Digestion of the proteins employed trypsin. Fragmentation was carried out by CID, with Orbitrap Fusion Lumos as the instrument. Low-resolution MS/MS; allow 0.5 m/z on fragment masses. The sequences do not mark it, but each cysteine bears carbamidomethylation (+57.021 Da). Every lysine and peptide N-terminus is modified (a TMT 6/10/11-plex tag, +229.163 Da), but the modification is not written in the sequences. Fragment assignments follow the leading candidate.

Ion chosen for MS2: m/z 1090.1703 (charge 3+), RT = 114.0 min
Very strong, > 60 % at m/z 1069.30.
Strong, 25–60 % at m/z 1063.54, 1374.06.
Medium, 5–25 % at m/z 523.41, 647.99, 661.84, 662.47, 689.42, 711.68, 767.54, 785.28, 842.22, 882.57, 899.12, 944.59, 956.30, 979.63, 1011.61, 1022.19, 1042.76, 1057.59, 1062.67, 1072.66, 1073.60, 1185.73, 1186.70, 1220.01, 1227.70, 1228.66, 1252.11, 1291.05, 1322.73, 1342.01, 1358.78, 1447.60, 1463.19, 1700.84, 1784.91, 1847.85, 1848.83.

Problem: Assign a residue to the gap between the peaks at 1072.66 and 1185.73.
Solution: Peak-to-peak difference 113.07; matches leucine or isoleucine (L/I), residue mass 113.08.

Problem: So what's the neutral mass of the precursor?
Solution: In daltons, 3267.489, from (m/z − 1.00728) × 3.

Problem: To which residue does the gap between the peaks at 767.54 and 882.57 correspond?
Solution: The distance between the peaks is 115.03, which fits the residue mass of aspartate (D), 115.03.

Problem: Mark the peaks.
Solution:
- 523.41: y2
- 661.84: b10²⁺
- 689.42: b4
- 711.68: b11²⁺
- 767.54: y4
- 785.28: b12²⁺
- 882.57: y5
- 899.12: b14²⁺
- 944.59: b7
- 956.30: b15²⁺
- 1011.61: y6
- 1042.76: y15²⁺
- 1072.66: b8
- 1073.60: b8 13C
- 1185.73: b9
- 1186.70: b9 13C
- 1227.70: y8
- 1228.66: y8 13C
- 1291.05: y20²⁺
- 1322.73: b10
- 1358.78: y9
- 1374.06: b22²⁺
- 1447.60: b23²⁺
- 1700.84: y12
- 1847.85: y13
- 1848.83: y13 13C

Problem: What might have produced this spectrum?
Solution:
#1 DGTWPSAQLHVM[+15.9949]NNNMSEEDEDFK | 0.95

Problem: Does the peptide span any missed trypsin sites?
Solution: The peptide contains none.

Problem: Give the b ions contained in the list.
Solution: b4, b7, b8, b9, b10, b11, b12, b14, b15, b22 and b23.

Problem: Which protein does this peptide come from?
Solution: Ubiquitin carboxyl-terminal hydrolase 11 (USP11, P51784), residues 280 to 303.

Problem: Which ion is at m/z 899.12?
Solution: m/z 899.12 corresponds to b14²⁺, i.e. the first 14 residues (DGTWPSAQLHVMNN), charge 2+.